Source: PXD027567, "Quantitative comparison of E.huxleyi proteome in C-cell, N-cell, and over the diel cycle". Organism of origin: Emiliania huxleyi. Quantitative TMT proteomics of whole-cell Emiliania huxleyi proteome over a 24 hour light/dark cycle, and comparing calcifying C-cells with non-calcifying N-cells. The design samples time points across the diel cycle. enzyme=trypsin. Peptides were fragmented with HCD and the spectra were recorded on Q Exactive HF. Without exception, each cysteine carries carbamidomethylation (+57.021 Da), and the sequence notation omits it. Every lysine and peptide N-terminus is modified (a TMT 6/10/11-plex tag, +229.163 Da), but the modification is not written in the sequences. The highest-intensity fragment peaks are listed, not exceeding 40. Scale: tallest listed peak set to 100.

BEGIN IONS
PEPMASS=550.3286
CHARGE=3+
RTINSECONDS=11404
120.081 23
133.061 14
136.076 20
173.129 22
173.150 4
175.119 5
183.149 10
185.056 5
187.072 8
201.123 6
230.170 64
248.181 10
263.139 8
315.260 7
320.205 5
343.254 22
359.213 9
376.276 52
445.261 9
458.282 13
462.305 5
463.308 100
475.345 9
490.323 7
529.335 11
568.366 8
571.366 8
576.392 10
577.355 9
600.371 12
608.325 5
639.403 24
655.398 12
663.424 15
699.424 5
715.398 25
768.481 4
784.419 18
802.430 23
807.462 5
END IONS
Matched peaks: int SI-CO 173.129, int AD 187.072, int SI 201.123, tag ion 230.170, a1 315.260, b1 343.254, y1 376.276, y2 463.308, b2 529.335, y3 576.392, b3 600.371, y4 663.424, b4 715.398, b5-H2O 784.419, b5 802.430
Sequence: LWADSIASISK (prob. 99%)
Formula: C70[13C]8H127N15[15N]2O21
Precursor error: +2.3 ppm
Intensity explained: 63%
Neutral mass: 1647.964 Da
Residues whose order the peaks leave open: I6-A7